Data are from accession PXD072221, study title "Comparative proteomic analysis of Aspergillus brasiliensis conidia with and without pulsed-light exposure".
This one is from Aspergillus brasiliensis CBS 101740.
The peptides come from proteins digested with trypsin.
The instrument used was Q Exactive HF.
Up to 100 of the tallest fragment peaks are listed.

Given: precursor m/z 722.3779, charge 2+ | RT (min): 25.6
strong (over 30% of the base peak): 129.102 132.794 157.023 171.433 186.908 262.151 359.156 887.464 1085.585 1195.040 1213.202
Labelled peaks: {"y2": 262.151, "y11": 1085.585, "b3": 359.156}
Match: KDDPTAAVVVADSR
Confidence: weak
Neutral mass: 1442.741 Da